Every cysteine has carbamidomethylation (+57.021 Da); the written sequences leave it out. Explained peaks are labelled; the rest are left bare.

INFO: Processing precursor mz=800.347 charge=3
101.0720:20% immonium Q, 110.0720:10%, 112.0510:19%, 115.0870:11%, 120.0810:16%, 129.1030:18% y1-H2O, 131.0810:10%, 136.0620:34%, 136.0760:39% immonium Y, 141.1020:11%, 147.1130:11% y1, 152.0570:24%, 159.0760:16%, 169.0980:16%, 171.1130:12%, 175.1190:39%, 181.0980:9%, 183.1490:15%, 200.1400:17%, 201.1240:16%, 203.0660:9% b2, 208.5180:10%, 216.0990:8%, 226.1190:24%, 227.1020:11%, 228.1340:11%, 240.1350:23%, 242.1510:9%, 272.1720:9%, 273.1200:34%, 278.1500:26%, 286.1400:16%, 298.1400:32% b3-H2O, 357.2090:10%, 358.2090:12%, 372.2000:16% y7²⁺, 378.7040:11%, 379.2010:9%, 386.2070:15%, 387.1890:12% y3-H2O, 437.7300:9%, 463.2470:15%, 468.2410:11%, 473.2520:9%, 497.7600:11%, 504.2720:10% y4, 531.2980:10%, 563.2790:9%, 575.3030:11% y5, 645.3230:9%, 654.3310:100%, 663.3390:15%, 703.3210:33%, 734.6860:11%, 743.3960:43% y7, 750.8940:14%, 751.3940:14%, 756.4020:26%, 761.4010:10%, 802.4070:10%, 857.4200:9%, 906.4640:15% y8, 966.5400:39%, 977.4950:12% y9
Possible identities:
1. DSLQQADES[+79.9663]PEAAAYPAAVEEK [85%]
Monoisotopic mass: 2398.0213 Da
Intensity explained: 22%
Organism: Neurospora crassa

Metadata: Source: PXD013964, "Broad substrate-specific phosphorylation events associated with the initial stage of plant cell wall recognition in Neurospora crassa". Sampled organism(s): Neurospora crassa. Recorded for this sample: strain: FGSC 2489; genotype: wild type; medium: Vogel's salts, pre-grown on 2% sucrose; treatment: D-galacturonic acid + L-rhamnose; dose: 1 mM each; time: 2 minute; extract: IMAC phosphopeptide enrichment. Proteolysis was carried out with trypsin. Measured on Q Exactive.